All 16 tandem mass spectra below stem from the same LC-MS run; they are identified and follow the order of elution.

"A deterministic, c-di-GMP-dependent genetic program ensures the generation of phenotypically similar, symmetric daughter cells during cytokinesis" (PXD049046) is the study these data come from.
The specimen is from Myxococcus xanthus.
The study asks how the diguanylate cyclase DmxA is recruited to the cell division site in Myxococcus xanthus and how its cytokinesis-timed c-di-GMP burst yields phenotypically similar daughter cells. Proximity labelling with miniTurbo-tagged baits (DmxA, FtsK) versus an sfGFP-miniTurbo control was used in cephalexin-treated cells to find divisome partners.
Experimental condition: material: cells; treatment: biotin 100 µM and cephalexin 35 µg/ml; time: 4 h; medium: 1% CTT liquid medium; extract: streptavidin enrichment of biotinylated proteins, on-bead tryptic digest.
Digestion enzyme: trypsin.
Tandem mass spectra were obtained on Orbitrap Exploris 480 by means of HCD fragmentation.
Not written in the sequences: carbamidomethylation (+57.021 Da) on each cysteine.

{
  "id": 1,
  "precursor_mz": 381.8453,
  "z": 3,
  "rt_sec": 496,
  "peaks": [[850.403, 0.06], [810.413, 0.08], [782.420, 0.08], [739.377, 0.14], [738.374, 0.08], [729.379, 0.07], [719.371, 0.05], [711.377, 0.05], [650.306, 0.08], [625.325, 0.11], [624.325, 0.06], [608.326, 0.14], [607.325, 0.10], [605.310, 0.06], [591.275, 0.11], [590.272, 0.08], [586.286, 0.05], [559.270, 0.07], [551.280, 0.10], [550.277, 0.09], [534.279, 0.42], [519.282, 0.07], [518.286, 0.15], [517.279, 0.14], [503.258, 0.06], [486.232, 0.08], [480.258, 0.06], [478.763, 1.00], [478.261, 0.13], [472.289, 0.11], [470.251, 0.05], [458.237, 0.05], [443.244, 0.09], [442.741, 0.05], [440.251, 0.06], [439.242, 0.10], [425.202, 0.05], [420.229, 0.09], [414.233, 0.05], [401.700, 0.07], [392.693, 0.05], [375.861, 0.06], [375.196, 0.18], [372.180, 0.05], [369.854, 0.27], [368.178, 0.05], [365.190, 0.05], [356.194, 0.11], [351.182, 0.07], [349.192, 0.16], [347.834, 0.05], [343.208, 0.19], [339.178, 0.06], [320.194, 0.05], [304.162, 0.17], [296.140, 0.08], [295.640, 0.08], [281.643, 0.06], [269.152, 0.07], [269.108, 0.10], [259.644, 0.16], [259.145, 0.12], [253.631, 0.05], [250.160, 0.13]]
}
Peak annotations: 269.108 = b2+ | 304.162 = y2+ | 368.178 = b3+ | 375.196 = y3+ | 425.202 = b4+ | 486.232 = y4-NH3+ | 503.258 = y4+
Peptide: MHVGSEQAER, 90%
Modifications: none; Formula: C45H74N16O17S; Precursor error: +0.2 ppm; Residues the ladder does not order: M1-H2, S5-E6, E9-R10
Probable co-eluting peptide: GQARPNPAMAK (3+), giving 349.192 = y3+ | 420.229 = y4+ | 517.279 = y5+ | 624.325 = b6+

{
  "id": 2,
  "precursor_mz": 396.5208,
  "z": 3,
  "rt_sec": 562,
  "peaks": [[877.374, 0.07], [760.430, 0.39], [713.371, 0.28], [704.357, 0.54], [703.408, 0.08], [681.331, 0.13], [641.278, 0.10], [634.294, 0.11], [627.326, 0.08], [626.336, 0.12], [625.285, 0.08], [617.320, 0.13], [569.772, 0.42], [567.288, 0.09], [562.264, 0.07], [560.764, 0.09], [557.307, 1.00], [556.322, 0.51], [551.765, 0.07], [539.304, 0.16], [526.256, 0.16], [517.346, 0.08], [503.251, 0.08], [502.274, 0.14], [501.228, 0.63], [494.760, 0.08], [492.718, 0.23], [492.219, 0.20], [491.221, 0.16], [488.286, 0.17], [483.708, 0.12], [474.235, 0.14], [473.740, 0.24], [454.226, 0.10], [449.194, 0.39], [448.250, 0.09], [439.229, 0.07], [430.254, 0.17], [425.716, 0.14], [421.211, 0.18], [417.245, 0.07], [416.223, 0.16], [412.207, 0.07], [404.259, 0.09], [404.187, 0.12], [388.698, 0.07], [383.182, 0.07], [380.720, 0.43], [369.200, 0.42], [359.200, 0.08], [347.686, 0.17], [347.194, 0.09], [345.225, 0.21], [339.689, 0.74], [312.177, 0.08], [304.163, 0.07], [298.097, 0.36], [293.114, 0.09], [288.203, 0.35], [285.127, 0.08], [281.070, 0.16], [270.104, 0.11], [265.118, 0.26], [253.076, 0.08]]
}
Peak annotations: 288.203 = y2+ | 412.207 = y7-H2O++ | 417.245 = y3+ | 421.211 = y7++ | 488.286 = y4+ | 492.219 = y8-H2O++ | 492.718 = y8-NH3++ | 501.228 = y8++ | 617.320 = y5+ | 704.357 = y6+
Peptide: SVCHSEAELR, 99%
Modifications: only the fixed ones; Formula: C47H78N16O18S; Precursor error: +0.4 ppm; Residues the ladder does not order: S1-V2, L9-R10
Probable co-eluting peptide: GPYESGSGHSSGLGHR (4+), giving 312.177 = y2+ | 369.200 = y3+ | 539.304 = y5+ | 626.336 = y6+ | 713.371 = y7+

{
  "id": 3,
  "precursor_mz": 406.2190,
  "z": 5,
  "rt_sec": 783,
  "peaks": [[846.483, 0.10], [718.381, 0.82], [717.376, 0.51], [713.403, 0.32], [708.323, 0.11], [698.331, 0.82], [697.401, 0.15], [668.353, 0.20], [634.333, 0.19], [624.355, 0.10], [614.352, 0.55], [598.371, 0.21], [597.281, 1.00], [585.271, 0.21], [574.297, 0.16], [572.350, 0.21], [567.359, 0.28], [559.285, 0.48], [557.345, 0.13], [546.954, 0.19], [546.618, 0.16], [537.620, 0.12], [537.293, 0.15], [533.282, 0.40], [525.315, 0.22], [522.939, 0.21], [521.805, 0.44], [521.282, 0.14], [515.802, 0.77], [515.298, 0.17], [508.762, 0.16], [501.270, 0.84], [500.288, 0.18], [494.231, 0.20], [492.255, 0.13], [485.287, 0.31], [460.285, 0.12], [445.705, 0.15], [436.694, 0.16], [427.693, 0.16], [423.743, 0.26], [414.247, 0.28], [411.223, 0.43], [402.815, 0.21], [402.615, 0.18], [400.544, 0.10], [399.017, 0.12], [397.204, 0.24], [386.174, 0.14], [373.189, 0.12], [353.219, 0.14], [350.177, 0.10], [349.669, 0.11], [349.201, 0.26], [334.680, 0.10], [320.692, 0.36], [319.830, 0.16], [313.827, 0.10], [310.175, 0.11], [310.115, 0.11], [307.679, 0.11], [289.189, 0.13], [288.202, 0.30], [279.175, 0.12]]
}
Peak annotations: 289.189 = y3+ | 386.174 = b6++ | 402.615 = p-H2O^5 | 402.815 = p-NH3^5 | 427.693 = b7-H2O++ | 436.694 = b7++ | 500.288 = y6-H2O+ | 501.270 = y6-NH3+ | 521.805 = y11++ | 522.939 = b14+++ | 537.620 = y16+++ | 546.618 = b15+++ | 546.954 = b15+++ 13C | 697.401 = y14++
Peptide: CKKCGHTITVRPAGATAAK, 90%
Modifications: only the fixed ones; Formula: C84H147N29O25S2; Precursor error: +1.1 ppm; Residues the ladder does not order: C1-K3, C4-G5, T9-G14, A17-K19

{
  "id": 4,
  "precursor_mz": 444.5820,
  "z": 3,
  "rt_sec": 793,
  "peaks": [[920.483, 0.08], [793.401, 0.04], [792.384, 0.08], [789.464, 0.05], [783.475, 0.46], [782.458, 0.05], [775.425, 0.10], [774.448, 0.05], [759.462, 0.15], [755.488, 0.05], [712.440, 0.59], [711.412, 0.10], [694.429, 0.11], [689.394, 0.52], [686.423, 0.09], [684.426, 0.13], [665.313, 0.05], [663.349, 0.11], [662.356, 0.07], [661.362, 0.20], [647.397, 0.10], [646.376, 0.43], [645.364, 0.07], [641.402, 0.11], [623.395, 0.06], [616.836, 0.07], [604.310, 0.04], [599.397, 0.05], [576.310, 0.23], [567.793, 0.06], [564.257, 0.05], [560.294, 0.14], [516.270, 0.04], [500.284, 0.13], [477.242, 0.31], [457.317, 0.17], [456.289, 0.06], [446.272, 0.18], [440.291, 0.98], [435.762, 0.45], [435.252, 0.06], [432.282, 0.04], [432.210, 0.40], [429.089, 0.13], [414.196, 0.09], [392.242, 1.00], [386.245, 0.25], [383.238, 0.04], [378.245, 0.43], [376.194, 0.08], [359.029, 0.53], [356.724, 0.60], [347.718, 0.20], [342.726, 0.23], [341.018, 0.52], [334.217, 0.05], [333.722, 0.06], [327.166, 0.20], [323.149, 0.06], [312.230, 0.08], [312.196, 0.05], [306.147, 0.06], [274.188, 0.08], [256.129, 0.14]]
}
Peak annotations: 274.188 = y2+ | 500.284 = y4+ | 560.294 = y9++ | 616.836 = y10++ | 663.349 = y5+ | 792.384 = y6+ | 920.483 = y7+
Peptide: VLAQKEYPEVR, 90%
Modifications: none; Formula: C60H98N16O18; Precursor error: -0.2 ppm; Residues the ladder does not order: A3-Q4, P8-E9, V10-R11
Probable co-eluting peptide: VVLVTGGSR (2+), giving 312.230 = b3+ | 376.194 = y4+ | 477.242 = y5+ | 576.310 = y6+ | 689.394 = y7+

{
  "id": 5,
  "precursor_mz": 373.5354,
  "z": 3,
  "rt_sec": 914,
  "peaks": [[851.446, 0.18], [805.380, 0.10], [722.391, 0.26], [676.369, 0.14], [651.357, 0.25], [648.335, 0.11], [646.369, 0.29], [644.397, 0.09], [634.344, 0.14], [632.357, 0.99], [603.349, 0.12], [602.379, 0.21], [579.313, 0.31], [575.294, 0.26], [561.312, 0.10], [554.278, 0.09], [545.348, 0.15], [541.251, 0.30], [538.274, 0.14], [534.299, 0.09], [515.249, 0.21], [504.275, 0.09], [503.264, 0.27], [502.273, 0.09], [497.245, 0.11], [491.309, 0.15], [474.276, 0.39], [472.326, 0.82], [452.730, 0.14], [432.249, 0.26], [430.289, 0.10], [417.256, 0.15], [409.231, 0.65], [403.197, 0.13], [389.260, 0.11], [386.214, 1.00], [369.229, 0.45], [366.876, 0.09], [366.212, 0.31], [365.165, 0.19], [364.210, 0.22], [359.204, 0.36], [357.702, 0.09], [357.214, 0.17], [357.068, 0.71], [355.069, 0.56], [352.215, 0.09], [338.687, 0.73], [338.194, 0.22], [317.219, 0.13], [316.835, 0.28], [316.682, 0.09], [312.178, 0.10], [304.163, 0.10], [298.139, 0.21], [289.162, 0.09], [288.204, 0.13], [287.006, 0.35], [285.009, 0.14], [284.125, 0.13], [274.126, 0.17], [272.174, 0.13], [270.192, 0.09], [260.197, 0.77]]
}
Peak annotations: 312.178 = y2+ | 316.835 = y8+++ | 409.231 = y3+ | 503.264 = y9++ | 538.274 = y4+ | 651.357 = y5+ | 722.391 = y6+ | 851.446 = y7+
Peptide: LGPEALEPHR, 90%
Modifications: none; Formula: C49H79N15O15; Precursor error: -3.2 ppm; Residues the ladder does not order: H9-R10

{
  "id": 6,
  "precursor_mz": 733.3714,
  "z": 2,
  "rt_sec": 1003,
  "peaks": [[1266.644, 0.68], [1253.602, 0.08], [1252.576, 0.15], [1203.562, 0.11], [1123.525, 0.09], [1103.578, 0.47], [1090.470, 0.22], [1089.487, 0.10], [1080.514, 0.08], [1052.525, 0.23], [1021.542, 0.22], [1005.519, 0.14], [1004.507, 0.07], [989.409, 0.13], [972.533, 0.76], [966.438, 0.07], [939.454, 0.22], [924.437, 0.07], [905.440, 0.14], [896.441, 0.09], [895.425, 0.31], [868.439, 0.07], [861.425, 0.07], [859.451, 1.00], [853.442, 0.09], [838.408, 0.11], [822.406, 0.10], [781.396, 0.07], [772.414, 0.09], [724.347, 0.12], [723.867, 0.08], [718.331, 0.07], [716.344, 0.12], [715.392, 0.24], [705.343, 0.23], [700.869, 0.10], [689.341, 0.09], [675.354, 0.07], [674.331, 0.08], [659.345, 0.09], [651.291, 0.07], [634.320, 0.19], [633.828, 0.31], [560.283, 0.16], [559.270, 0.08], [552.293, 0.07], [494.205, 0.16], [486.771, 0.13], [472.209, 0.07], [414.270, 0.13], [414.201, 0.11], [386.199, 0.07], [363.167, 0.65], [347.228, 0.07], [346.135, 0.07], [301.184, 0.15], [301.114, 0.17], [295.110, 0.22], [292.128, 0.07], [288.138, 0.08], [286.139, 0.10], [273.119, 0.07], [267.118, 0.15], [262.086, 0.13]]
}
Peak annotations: 267.118 = internal YM-CO | 292.128 = internal QY | 295.110 = internal YM | 301.184 = y3+ | 346.135 = b3-NH3+ | 363.167 = b3+ | 414.270 = y4+ | 486.771 = y9++ | 494.205 = b4+ | 552.293 = y10++ | 633.828 = y11++ | 689.341 = y12-NH3++ | 772.414 = y7+ | 859.451 = y8+ | 972.533 = y9+ | 1103.578 = y10+ | 1266.644 = y11+
Peptide: AQYMISDDKIGPK, 99%
Modifications: none; Formula: C64H104N16O21S; Precursor error: -0.0 ppm; Residues the ladder does not order: A1-Q2, D7-K9, G11-K13

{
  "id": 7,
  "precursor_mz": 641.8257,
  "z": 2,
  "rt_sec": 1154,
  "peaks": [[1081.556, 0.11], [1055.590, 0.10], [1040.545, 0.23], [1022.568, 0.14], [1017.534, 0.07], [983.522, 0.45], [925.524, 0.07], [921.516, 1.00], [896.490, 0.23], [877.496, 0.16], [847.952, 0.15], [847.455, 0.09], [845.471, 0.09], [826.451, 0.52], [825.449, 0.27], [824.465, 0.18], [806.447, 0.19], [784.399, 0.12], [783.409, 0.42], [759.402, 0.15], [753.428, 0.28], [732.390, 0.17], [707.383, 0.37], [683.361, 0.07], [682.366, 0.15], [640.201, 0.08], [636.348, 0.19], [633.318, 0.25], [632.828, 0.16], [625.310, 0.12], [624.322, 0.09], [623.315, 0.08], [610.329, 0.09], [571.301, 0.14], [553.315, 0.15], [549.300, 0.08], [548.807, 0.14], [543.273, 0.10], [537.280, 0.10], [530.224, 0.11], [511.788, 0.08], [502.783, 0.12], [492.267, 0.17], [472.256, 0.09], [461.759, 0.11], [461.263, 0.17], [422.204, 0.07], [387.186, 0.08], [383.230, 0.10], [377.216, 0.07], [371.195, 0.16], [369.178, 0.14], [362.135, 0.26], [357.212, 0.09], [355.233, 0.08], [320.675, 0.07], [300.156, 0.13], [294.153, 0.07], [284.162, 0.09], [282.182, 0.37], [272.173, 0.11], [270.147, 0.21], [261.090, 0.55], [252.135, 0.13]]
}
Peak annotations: 252.135 = internal TPA-H2O | 261.090 = b2+ | 270.147 = internal TPA | 282.182 = internal PAI | 320.675 = y6++ | 362.135 = b3+ | 369.178 = internal APEA | 377.216 = y7++ | 383.230 = internal TPAI | 461.263 = y9++ | 472.256 = y4+ | 502.783 = y10-H2O++ | 511.788 = y10++ | 530.224 = b5+ | 623.315 = y6-NH3+ | 625.310 = b6-H2O+ | 632.828 = p-H2O++ | 633.318 = p-NH3++ | 753.428 = y7+ | 806.447 = y8-H2O+ | 824.465 = y8+ | 921.516 = y9+ | 1022.568 = y10+
Peptide: METPAIPAPEAR, 99%
Modifications: none; Formula: C55H91N15O18S; Precursor error: -1.5 ppm; Protein's organism: Myxococcus xanthus; Residues the ladder does not order: M1-E2, P7-A8, P9-R12

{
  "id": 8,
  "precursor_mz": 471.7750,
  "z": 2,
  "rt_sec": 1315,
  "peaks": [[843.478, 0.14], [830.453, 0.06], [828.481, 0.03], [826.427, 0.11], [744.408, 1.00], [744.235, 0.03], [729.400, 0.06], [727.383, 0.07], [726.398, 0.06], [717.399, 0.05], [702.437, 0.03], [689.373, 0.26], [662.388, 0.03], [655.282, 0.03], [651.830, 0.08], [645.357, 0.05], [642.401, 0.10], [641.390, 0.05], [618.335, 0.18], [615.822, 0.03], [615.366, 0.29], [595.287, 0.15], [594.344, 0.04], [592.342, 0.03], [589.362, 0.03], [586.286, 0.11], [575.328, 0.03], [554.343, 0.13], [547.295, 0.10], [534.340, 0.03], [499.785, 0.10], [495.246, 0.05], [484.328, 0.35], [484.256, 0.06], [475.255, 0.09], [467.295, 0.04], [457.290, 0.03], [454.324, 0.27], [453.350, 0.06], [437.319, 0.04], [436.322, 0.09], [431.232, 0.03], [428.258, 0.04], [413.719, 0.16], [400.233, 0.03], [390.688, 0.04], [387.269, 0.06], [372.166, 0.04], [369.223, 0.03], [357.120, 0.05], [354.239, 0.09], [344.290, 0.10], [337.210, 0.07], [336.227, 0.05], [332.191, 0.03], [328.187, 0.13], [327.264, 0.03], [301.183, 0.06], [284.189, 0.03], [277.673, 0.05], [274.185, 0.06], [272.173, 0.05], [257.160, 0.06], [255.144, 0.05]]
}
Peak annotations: 257.160 = y2-NH3+ | 274.185 = y2+ | 328.187 = b3+ | 387.269 = y3+ | 467.295 = y4-NH3+ | 484.328 = y4+ | 615.366 = y5+ | 726.398 = y6-H2O+ | 727.383 = y6-NH3+ | 744.408 = y6+ | 843.478 = y7+
Peptide: VVEMPLVR, 99%
Modifications: none; Formula: C42H75N11O11S; Precursor error: -1.5 ppm; Residues the ladder does not order: V7-R8
Probable co-eluting peptide: LLEAYHAAFGPAR (3+), giving 400.233 = y4+ | 547.295 = y5+ | 618.335 = y6+ | 689.373 = y7+ | 826.427 = y8+

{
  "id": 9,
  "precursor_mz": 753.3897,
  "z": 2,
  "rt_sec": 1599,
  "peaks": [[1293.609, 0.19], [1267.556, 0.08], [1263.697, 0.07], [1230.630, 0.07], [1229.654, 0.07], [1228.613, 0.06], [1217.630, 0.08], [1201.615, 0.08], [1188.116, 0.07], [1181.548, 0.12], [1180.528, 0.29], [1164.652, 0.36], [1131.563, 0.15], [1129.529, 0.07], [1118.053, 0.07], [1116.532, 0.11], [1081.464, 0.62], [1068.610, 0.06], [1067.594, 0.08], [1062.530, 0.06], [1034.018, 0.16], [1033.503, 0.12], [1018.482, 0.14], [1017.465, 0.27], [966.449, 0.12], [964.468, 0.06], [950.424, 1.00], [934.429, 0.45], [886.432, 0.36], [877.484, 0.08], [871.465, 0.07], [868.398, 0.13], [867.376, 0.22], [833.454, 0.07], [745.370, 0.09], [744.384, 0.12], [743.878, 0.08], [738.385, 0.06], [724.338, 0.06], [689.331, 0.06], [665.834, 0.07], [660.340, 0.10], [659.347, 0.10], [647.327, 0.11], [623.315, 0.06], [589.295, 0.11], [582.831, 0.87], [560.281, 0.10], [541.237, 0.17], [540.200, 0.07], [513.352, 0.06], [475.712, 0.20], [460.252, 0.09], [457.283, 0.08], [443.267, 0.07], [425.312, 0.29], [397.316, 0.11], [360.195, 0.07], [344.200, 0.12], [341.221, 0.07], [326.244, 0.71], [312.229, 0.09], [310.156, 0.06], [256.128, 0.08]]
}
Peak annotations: 312.229 = internal VLV | 326.244 = b3+ | 344.200 = internal LVM | 397.316 = a4+ | 425.312 = b4+ | 443.267 = internal VLVM | 475.712 = y8++ | 541.237 = y9++ | 724.338 = y6+ | 744.384 = p-H2O++ | 950.424 = y8+ | 1017.465 = y9-CH4SO+ | 1081.464 = y9+ | 1116.532 = y10-CH4SO+ | 1180.528 = y10+ | 1293.609 = y11+
Peptide: LVLVMPESM(+15.99)SVER, 90%
Modifications: oxidation on M9; Formula: C64H112N16O21S2; Precursor error: +1.3 ppm; Residues the ladder does not order: L1-V2, P6-E7, S8-R13

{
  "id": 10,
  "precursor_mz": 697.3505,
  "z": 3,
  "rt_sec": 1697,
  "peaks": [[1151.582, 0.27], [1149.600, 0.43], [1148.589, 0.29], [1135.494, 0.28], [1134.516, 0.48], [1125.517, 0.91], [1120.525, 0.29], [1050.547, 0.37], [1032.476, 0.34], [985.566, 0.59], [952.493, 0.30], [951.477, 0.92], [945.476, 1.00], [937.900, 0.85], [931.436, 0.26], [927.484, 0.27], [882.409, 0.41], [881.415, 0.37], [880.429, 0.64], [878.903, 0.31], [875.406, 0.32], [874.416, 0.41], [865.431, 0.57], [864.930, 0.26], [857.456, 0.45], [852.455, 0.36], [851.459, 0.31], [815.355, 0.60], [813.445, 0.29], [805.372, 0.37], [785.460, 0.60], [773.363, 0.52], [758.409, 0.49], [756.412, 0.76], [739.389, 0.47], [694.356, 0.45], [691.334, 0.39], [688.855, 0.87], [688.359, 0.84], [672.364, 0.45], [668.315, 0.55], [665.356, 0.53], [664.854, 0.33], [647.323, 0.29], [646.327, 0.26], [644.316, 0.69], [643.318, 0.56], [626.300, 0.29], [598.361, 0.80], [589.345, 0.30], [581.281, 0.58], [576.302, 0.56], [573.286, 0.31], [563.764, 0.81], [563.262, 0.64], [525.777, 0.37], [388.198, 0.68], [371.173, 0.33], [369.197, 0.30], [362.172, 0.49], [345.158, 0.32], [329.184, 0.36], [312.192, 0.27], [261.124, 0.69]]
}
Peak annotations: 261.124 = b2+ | 362.172 = b3+ | 369.197 = y3+ | 563.262 = y5-H2O+ | 581.281 = y5+ | 668.315 = y6+ | 691.334 = p-H2O+++ | 815.355 = y7+ | 864.930 = y16++ | 1134.516 = y10+
Peptide: PYTPIIGTLGYVM(+15.99)SPDGHR, 90%
Modifications: oxidation on M13; Formula: C94H144N24O28S; Precursor error: -0.3 ppm; Protein's organism: Myxococcus xanthus; Residues the ladder does not order: P1-Y2, P4-L9, G10-V12, P15-D16, G17-R19

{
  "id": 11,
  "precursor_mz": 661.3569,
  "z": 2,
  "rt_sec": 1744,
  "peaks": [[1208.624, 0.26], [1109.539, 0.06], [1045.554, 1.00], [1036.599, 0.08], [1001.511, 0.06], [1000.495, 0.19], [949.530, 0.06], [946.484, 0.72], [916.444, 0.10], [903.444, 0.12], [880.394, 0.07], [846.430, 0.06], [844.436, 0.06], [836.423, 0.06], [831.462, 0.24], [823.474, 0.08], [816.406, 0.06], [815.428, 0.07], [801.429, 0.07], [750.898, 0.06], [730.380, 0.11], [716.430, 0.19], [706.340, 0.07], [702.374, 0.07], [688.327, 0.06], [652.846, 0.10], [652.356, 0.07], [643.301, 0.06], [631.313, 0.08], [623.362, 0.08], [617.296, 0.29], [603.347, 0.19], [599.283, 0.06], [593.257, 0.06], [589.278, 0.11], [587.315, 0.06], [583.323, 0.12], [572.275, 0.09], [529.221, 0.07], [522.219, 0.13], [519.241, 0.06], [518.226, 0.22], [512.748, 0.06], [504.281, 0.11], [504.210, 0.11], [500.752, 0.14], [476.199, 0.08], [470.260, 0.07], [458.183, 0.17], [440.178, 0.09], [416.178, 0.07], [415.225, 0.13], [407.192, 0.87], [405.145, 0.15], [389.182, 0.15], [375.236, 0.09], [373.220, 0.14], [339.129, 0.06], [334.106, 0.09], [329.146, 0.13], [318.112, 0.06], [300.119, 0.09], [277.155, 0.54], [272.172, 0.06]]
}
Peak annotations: 277.155 = b2+ | 375.236 = y3+ | 504.281 = y4+ | 603.347 = y5+ | 652.846 = p-NH3++ | 716.430 = y6+ | 831.462 = y7+ | 946.484 = y8+ | 1045.554 = y9+ | 1208.624 = y10+
Peptide: IYVDDLVESIR, 90%
Modifications: none; Formula: C59H96N14O20; Precursor error: +5.1 ppm; Residues the ladder does not order: S9-R11

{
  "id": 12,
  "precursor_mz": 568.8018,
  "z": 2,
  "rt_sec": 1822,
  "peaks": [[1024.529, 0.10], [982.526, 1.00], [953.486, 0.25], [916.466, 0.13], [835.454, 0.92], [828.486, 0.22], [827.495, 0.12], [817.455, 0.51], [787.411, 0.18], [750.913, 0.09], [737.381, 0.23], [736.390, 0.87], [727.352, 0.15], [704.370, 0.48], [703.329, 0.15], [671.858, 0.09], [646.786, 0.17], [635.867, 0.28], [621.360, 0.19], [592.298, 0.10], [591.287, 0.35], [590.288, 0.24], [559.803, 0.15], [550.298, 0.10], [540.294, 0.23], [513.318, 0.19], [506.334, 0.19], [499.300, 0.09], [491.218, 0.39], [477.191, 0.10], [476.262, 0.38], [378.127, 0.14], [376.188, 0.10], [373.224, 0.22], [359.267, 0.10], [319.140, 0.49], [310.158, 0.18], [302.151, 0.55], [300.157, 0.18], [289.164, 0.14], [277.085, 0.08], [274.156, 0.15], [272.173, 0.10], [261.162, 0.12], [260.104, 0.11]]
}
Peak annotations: 261.162 = internal FL | 274.156 = a3+ | 302.151 = b3+ | 359.267 = y3+ | 376.188 = internal DFL | 378.127 = internal DDF | 491.218 = internal DDFL | 506.334 = y4+ | 540.294 = y9++ | 559.803 = p-H2O++ | 621.360 = y5+ | 736.390 = y6+ | 817.455 = y7-H2O+ | 835.454 = y7+ | 982.526 = y8+
Peptide: GPFVDDFLVK, 99%
Modifications: none; Formula: C55H81N11O15; Precursor error: -2.0 ppm; Protein's organism: Myxococcus xanthus; Residues the ladder does not order: L8-K10

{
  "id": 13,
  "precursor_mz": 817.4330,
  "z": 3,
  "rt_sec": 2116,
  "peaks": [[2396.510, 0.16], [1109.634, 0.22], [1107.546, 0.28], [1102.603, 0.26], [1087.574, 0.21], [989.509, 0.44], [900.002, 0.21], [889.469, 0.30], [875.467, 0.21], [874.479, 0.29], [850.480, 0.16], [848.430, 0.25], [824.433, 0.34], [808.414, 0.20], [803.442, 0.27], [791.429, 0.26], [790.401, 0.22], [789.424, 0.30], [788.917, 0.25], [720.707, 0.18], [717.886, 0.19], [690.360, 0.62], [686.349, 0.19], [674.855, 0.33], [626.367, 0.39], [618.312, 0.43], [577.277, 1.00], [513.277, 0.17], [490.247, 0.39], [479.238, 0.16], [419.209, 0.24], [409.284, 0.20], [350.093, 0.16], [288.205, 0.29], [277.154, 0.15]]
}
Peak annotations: 277.154 = b2+ | 419.209 = y3+ | 490.247 = y4+ | 513.277 = y5-CH4SO+ | 577.277 = y5+ | 618.312 = b11++ | 626.367 = y6-CH4SO+ | 674.855 = b12++ | 690.360 = y6+ | 788.917 = b14++ | 789.424 = b14++ 13C | 803.442 = y7+ | 824.433 = b15++ | 874.479 = y8+ | 989.509 = y9+ | 1087.574 = y20++ | 1102.603 = y10+
Peptide: YLSGQPHQPQVLLDALISAPM(+15.99)R, 90%
Modifications: oxidation on M21; Formula: C109H176N30O32S; Precursor error: -0.7 ppm; Protein's organism: Myxococcus xanthus; Residues the ladder does not order: Y1-L2, S3-V11, P20-R22

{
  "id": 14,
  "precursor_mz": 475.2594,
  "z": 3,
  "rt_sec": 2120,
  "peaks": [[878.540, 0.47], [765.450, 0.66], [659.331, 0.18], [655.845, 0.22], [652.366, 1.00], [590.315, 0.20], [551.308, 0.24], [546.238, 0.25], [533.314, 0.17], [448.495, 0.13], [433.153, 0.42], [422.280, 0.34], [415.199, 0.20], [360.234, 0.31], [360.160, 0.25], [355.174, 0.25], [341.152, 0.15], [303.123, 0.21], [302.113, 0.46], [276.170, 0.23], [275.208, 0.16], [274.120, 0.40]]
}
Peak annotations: 274.120 = internal DW-CO | 275.208 = y2+ | 276.170 = internal FK | 302.113 = internal DW | 360.160 = b3+ | 415.199 = internal DWL | 422.280 = y3+ | 433.153 = internal MDW | 533.314 = y4-H2O+ | 546.238 = b4+ | 652.366 = y5+ | 655.845 = y10++ | 765.450 = y6+ | 878.540 = y7+
Peptide: IMDWLITEFKK, 99%
Modifications: none; Formula: C68H106N14O17S; Precursor error: -1.2 ppm; Protein's organism: Myxococcus xanthus; Residues the ladder does not order: M2-D3, T7-E8

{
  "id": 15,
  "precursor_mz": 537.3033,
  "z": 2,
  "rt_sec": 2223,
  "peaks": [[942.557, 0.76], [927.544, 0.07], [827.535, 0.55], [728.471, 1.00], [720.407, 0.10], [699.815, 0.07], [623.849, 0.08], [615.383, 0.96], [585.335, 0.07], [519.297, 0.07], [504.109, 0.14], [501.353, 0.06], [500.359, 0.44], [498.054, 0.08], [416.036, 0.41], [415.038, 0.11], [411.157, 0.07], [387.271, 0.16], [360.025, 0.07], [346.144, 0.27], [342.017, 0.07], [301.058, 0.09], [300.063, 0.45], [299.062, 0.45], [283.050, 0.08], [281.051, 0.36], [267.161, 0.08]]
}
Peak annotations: 346.144 = b3+ | 387.271 = y3+ | 500.359 = y4+ | 615.383 = y5+ | 728.471 = y6+ | 827.535 = y7+ | 942.557 = y8+
Peptide: MDVLDLLVR, 99%
Modifications: none; Formula: C47H84N12O14S; Precursor error: -2.8 ppm; Protein's organism: Myxococcus xanthus; Residues the ladder does not order: L7-R9

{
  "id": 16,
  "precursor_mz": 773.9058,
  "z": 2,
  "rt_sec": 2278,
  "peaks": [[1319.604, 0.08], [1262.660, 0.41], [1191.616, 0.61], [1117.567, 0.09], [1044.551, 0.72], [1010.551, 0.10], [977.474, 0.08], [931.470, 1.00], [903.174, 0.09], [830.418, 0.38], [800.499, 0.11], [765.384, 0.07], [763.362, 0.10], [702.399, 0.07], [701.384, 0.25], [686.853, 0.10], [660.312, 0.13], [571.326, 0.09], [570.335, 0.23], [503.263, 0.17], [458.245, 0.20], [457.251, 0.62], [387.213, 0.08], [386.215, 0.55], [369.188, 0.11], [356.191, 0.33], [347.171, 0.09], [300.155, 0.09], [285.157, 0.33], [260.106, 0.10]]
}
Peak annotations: 285.157 = b3+ | 347.171 = internal QAF | 356.191 = b4+ | 369.188 = y3-NH3+ | 386.215 = y3+ | 457.251 = y4+ | 503.263 = b5+ | 570.335 = y5+ | 686.853 = y12-H2O++ | 701.384 = y6+ | 765.384 = p-NH3++ | 830.418 = y7+ | 931.470 = y8+ | 977.474 = b9+ | 1044.551 = y9+ | 1191.616 = y10+ | 1262.660 = y11+
Peptide: GVQAFITEMLAPNR, 99%
Modifications: none; Formula: C68H111N19O20S; Precursor error: -0.2 ppm; Residues the ladder does not order: G1-Q3, P12-R14